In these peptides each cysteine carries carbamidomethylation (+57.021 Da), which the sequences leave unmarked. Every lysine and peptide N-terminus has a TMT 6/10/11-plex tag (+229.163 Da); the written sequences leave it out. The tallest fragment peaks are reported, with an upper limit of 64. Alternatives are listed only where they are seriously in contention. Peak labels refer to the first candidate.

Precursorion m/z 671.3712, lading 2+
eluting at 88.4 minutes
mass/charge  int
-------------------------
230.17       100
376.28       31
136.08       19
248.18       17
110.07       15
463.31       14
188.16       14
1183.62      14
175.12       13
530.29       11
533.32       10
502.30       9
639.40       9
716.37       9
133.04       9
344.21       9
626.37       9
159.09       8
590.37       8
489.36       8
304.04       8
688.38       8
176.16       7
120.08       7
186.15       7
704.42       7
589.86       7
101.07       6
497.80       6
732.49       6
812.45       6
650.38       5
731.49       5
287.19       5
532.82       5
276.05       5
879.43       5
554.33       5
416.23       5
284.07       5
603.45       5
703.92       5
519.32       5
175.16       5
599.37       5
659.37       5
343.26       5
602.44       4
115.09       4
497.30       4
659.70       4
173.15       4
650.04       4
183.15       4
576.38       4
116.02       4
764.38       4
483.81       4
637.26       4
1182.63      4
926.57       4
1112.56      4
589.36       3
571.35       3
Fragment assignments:
* 136.08 = Imm-Y
* 159.09 = Imm-W
* 230.17 = tag ion
* 287.19 = b(1)
* 344.21 = b(2)
* 376.28 = y(1)
* 463.31 = y(2)
* 502.30 = a(3)
* 530.29 = b(3)
* 626.37 = y(3)
* 688.38 = a(4)
* 716.37 = b(4)
* 812.45 = y(4)
Best candidate: GGWWYSK, 99%
PTMs: only the fixed ones
Monoisotopic mass: 1340.7283 Da
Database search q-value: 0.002
Species: Canis lupus
Observed mass: 1340.728 Da
Order not shown by the fragments: none

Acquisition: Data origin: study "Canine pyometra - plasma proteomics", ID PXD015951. The analysed material came from Canis lupus familiaris. Sample conditions: material: blood plasma. The sample was digested using trypsin. For these measurements the instrument was Q Exactive Plus.